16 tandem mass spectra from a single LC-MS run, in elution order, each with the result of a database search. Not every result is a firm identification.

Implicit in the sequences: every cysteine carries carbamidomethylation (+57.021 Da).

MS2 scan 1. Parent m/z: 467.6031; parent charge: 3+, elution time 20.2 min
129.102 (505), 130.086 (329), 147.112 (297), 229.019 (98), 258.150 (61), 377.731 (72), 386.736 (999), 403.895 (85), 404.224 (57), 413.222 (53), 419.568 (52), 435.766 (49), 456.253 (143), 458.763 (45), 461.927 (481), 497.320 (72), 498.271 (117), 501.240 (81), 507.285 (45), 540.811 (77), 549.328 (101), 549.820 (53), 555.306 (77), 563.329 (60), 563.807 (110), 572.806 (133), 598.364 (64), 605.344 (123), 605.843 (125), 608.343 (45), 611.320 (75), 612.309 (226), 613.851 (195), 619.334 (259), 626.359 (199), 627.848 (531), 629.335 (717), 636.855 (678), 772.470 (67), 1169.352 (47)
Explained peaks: 147.112 y1; 772.470 y6; 386.736 y6 2+; 608.343 y10 2+; 636.855 y11 2+; 629.335 b6; 563.329 b10 2+; 627.848 b11 2+; 129.102 y1-H2O; 130.086 y1-NH3; 377.731 y6-H2O 2+; 611.320 b6-H2O; 612.309 b6-NH3; 498.271 b9-NH3 2+; 619.334 b11-NH3 2+; 461.927 precursor-NH3 3+; 497.320 int LRNI
Matches: {"KGARTDLRNIEK": 0.90}
Mods: none; Bond coverage: 5 of 11

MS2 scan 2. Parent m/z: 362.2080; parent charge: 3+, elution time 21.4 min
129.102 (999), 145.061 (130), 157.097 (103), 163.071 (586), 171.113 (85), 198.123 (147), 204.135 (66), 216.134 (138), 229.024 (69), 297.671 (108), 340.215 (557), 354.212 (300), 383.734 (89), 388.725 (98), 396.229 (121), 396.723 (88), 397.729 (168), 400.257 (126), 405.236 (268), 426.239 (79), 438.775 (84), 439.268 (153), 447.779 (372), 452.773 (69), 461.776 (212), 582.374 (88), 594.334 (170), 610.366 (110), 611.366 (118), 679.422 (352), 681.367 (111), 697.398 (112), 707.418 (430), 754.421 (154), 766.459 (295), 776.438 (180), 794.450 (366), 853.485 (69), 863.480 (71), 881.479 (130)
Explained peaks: 163.071 y2; 216.134 b2; 157.097 b3 2+; 405.236 b8 2+; 461.776 b9 2+; 145.061 y2-H2O; 754.421 y8-H2O; 426.239 y9-H2O 2+; 198.123 b2-H2O; 396.229 b8-H2O 2+; 396.723 b8-NH3 2+; 452.773 b9-H2O 2+; 594.334 int PPVRGS; 610.366 int PVRGSL
Matches: {"KSPPVRGSLSG": 0.90}
Mods: none; Bond coverage: 4 of 10

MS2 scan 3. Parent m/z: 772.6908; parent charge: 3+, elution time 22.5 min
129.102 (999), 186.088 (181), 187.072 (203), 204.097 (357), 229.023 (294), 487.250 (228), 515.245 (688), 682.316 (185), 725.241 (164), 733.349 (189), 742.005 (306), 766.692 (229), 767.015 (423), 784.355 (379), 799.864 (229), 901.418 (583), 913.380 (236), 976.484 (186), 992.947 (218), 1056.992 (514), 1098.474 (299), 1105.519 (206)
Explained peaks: 204.097 y2; 733.349 y7; 976.484 y9; 1105.519 y10; 901.418 y17 2+; 515.245 b5; 784.355 b8; 913.380 b9; 1098.474 b11; 992.947 b19 2+; 1056.992 b20 2+; 186.088 y2-H2O; 187.072 y2-NH3; 487.250 a5; 766.692 precursor-H2O 3+; 767.015 precursor-NH3 3+
Matches: {"KAEGEPGDEGQLEDKGSQEKQG": 0.90}
Mods: none; Bond coverage: 9 of 21

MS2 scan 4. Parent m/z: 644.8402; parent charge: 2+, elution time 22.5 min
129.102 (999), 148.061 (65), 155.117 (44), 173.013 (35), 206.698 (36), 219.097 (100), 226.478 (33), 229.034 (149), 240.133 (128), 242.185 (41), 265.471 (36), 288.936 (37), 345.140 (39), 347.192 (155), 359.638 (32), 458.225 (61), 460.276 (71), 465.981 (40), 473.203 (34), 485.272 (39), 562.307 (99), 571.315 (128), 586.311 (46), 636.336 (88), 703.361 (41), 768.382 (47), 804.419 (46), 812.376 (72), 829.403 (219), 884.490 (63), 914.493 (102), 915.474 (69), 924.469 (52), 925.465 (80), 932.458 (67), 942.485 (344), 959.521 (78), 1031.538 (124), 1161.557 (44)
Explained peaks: 148.061 y1; 219.097 y2; 347.192 y3; 460.276 y4; 703.361 y6; 932.458 y8; 1031.538 y9; 485.272 b4; 829.403 b7; 942.485 b8; 571.315 b10 2+; 458.225 y8-NH3 2+; 240.133 b2-H2O; 812.376 b7-NH3; 924.469 b8-H2O; 925.465 b8-NH3; 562.307 b10-H2O 2+; 914.493 a8; 242.185 int LK; 345.140 int TNE
Matches: {"KEVQTNELKAE": 0.99}
Mods: none; Bond coverage: 8 of 10

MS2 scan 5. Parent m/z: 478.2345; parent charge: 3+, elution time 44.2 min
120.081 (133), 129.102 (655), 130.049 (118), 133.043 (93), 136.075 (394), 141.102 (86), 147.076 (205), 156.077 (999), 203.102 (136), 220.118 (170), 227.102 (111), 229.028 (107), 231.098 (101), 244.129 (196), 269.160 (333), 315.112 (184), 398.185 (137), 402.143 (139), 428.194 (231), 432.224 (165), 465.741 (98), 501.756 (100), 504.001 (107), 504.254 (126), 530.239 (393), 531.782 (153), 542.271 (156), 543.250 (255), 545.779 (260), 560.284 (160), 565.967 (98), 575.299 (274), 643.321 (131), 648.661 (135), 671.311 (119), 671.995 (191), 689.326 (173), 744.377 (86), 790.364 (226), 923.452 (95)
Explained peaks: 156.077 y1; 269.160 y2; 432.224 y3; 560.284 y4; 689.326 y5; 790.364 y6; 530.239 b5; 643.321 b6; 744.377 b7; 542.271 y4-H2O; 543.250 y4-NH3; 671.311 y5-H2O; 203.102 int TE-CO; 231.098 int TE; 315.112 int PCG; 402.143 int SPCG; 428.194 int PCGL; 133.043 imm(C(cam)); 136.075 imm(Y)
Matches: {"KSPCGLTEQYLH": 0.99}
Mods: only the fixed ones; Bond coverage: 7 of 11

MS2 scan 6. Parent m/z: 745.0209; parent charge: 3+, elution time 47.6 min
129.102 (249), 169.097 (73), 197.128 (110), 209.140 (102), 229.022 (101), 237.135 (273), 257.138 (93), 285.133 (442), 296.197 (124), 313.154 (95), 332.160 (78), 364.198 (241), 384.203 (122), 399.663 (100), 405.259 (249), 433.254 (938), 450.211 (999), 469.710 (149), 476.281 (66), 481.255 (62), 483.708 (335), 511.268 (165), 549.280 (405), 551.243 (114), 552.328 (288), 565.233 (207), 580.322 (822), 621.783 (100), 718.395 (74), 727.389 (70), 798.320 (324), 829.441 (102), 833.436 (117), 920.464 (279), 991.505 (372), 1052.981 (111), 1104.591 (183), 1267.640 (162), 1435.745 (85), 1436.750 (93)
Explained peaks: 476.281 y4; 833.436 y7; 920.464 y8; 991.505 y9; 1104.591 y10; 1267.640 y11; 1435.745 y13; 1052.981 y18 2+; 798.320 b6; 399.663 b6 2+; 483.708 b8 2+; 565.233 b9 2+; 621.783 b10 2+; 332.160 int PAY; 1436.750 y13 iso1
Matches: {"KCNEEHPAYLASDEITTVR": 0.99}
Mods: only the fixed ones; Bond coverage: 8 of 18

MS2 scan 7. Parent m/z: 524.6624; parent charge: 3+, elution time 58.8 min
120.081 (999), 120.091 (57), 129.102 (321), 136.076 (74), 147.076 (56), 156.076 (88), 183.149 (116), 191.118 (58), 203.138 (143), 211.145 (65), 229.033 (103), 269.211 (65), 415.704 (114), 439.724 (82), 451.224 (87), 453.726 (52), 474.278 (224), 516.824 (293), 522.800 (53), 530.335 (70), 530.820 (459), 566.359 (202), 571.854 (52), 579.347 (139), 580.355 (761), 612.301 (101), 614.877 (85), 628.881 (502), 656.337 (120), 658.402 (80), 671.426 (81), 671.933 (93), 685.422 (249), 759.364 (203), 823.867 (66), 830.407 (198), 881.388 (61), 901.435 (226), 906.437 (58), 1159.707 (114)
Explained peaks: 203.138 y2; 474.278 b8 2+; 530.820 b9 2+; 1159.707 b10; 580.355 b10 2+; 628.881 b11 2+; 685.422 b12 2+
Matches: {"KALHQRVNIVPILA": 0.90}
Mods: none; Bond coverage: 5 of 13

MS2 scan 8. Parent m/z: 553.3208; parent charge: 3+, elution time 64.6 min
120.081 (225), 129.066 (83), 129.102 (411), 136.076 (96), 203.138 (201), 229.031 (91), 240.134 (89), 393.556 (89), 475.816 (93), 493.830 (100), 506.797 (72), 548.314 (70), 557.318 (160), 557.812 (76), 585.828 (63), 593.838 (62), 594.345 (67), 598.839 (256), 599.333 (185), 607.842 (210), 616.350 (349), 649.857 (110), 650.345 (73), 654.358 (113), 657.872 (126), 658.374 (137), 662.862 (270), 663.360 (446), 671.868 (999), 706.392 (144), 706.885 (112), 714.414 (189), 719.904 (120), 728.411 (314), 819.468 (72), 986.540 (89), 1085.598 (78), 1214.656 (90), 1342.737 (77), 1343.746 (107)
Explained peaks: 203.138 y2; 506.797 b9 2+; 557.318 b10 2+; 1214.656 b11; 607.842 b11 2+; 1342.737 b12; 671.868 b12 2+; 728.411 b13 2+; 557.812 y10-NH3 2+; 585.828 y11-H2O 2+; 240.134 b2-H2O; 548.314 b10-H2O 2+; 598.839 b11-H2O 2+; 599.333 b11-NH3 2+; 662.862 b12-H2O 2+; 663.360 b12-NH3 2+; 719.904 b13-NH3 2+; 1343.746 b12 iso1
Matches: {"KEVIGSRLETTQLLA": 0.90}
Mods: none; Bond coverage: 5 of 14

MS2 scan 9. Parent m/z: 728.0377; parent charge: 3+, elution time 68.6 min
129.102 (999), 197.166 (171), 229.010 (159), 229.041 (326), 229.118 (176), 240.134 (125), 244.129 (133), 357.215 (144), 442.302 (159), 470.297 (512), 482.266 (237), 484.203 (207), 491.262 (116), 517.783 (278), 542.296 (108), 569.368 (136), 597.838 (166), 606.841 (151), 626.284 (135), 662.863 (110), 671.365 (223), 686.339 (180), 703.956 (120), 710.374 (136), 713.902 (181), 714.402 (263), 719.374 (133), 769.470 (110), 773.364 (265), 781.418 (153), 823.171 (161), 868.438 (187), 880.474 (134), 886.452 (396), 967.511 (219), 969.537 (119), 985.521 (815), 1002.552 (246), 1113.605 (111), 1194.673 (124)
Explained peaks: 542.296 b5; 710.374 b7; 781.418 b8; 880.474 b9; 597.838 b13 2+; 240.134 b2-NH3; 482.266 b10-H2O 2+; 517.783 b11-H2O 2+
Matches: {"KQADVPAAVTAAAATTPAAEDAAA": 0.60}

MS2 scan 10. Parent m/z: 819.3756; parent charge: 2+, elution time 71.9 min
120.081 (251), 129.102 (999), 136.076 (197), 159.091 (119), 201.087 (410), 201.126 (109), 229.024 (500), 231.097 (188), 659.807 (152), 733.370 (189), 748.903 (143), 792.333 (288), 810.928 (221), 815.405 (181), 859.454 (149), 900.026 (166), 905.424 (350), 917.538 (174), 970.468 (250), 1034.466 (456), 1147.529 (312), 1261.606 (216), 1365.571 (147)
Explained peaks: 792.333 b7; 905.424 b8; 1034.466 b9; 1147.529 b10; 1261.606 b11; 659.807 b12 2+; 201.087 y2-H2O; 970.468 b9-CH4SO; 159.091 imm(W)
Matches: {"KM(ox)SGGWELELNGTEA": 0.90}
Mods: oxidation on M2; Bond coverage: 6 of 14

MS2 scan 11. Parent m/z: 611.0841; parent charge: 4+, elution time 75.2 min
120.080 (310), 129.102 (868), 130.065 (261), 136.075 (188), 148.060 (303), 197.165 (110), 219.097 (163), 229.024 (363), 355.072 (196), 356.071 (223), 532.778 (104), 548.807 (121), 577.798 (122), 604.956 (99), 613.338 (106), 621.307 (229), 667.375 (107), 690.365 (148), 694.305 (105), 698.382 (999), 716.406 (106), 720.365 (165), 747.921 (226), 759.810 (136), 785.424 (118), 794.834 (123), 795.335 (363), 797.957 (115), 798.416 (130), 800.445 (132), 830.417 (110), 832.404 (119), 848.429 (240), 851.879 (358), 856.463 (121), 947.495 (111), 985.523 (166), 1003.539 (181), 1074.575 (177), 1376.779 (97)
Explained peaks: 621.307 y5; 720.365 y6; 848.429 y7; 947.495 y8; 548.807 b9 2+; 698.382 b12 2+; 747.921 b13 2+; 129.102 y1-H2O; 830.417 y7-H2O
Matches: {"KLLQDVRQDLADVVQVCEGKK": 0.90}
Mods: only the fixed ones; Bond coverage: 6 of 20

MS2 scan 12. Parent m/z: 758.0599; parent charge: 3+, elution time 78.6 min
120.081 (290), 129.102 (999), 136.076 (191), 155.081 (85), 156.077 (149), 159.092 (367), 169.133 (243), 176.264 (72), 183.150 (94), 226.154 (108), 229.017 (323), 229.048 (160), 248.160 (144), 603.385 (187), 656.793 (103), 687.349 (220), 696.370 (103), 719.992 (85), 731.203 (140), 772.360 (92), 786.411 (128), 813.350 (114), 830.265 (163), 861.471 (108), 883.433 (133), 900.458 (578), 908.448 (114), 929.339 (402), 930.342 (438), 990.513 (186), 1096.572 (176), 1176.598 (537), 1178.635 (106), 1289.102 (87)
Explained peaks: 603.385 y5; 861.471 y7; 990.513 y8; 1176.598 y9; 159.092 b3 2+; 687.349 b7; 786.411 b8; 900.458 b9; 1096.572 b11; 129.102 y1-H2O; 883.433 b9-NH3; 120.081 imm(F)
Matches: {"KTSQGNAVNPVWEEEPIVFK": 0.90}
Mods: none; Bond coverage: 8 of 19

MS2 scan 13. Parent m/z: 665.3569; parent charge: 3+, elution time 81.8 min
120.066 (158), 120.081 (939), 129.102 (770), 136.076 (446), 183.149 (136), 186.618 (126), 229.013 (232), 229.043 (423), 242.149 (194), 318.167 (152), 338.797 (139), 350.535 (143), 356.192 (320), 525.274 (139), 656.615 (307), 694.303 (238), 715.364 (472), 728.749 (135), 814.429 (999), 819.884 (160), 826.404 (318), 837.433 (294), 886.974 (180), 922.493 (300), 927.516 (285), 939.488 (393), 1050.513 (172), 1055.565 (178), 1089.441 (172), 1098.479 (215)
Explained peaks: 356.192 y3; 826.404 y7; 939.488 y8; 715.364 b6; 814.429 b7; 927.516 b8; 1055.565 b9; 1050.513 y9-NH3; 525.274 y9-H2O 2+
Matches: {"KDLETQVIQLNEQVHSL": 0.90}
Mods: none; Bond coverage: 6 of 16

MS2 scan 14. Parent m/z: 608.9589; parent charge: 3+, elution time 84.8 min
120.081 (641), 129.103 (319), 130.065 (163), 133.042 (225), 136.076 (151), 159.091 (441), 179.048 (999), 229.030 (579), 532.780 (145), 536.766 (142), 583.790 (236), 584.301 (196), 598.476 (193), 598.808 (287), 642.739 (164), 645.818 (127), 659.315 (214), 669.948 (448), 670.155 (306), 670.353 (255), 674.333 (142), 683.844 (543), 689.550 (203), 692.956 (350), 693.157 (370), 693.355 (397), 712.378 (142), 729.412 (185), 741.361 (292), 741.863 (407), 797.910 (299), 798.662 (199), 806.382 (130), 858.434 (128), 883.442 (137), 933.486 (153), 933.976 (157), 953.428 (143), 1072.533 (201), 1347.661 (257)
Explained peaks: 179.048 y1; 858.434 b7; 1072.533 b9; 536.766 b9 2+; 645.818 b11 2+; 1347.661 b12; 674.333 b12 2+; 120.081 imm(F); 133.042 imm(C(cam)); 159.091 imm(W)
Matches: {"KRSEVEEVDFAGWLC": 0.90}
Mods: only the fixed ones; Bond coverage: 5 of 14

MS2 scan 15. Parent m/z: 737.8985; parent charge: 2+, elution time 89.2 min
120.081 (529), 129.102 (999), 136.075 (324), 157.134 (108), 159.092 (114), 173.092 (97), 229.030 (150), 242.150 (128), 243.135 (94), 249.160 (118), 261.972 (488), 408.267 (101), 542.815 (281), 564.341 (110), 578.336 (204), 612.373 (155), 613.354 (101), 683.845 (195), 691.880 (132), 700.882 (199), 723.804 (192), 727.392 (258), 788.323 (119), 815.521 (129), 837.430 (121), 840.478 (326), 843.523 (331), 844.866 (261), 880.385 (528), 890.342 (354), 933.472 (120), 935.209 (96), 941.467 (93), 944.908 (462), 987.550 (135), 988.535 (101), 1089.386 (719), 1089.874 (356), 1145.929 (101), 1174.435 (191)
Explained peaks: 612.373 b5; 727.392 b6; 840.478 b7; 987.550 b8; 242.150 y2-H2O; 243.135 y2-NH3; 120.081 imm(F)
Matches: {"KLQEIDIFNNQL": 0.90}
Mods: none; Bond coverage: 4 of 11

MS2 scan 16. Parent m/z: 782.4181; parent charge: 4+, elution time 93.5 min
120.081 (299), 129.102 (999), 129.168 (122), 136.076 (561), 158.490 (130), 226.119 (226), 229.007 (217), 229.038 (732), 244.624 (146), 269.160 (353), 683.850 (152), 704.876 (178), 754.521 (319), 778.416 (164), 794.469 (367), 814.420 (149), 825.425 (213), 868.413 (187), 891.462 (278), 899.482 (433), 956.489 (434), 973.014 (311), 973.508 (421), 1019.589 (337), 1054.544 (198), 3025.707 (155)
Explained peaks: 269.160 y2; 956.489 y8; 814.420 y14 2+; 899.482 y16 2+; 973.014 y17 2+; 1054.544 y18 2+; 778.416 y20 3+; 794.469 b7; 1019.589 b9; 226.119 int PQ; 120.081 imm(F); 136.076 imm(Y); 973.508 y17 2+ iso1
Matches: {"KIPVIENPQYFGITNSQLKPDTFVQHI": 0.90}
Mods: none; Bond coverage: 7 of 26

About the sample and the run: Biological source: Homo sapiens. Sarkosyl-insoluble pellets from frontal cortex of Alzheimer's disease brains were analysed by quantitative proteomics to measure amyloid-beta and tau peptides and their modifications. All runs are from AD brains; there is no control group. Digestion enzyme: Lys-N. Data were collected with HCD fragmentation on Orbitrap Eclipse.